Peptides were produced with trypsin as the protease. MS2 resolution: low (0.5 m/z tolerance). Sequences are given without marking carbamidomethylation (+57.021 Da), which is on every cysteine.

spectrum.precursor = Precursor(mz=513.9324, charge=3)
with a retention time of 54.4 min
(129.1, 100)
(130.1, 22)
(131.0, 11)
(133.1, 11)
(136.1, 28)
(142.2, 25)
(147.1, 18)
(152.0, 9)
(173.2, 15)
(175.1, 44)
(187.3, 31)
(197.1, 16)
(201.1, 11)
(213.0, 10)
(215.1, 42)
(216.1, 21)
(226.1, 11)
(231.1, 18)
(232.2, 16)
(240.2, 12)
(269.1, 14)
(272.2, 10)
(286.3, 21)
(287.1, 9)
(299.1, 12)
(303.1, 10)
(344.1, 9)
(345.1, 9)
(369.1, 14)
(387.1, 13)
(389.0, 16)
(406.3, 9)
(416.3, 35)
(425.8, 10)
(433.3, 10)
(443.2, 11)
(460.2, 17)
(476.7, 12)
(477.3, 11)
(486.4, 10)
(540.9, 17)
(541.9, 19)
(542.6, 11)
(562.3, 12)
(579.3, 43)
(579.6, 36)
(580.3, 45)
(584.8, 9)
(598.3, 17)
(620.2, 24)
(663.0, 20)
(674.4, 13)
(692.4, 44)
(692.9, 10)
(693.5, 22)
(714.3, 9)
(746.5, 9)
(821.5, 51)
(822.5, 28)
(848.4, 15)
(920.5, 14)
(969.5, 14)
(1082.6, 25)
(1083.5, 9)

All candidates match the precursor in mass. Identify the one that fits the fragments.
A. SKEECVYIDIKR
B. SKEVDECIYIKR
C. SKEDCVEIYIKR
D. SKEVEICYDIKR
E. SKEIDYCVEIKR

Answer: C

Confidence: 0.99
Annotation: 175.1 -> y1; 303.1 -> y2; 416.3 -> y3; 579.3 -> y4; 692.4 -> y5; 821.5 -> y6; 920.5 -> y7; 540.9 -> y8^2; 598.3 -> y9^2; 663.0 -> y10^2; 345.1 -> b3; 173.2 -> b3^2; 460.2 -> b4; 620.2 -> b5; 848.4 -> b7; 562.3 -> y4-NH3; 443.2 -> b4-NH3; 674.4 -> y5-H2O or b11-H2O^2; 136.1 -> Imm-Y; 822.5 -> y6 13C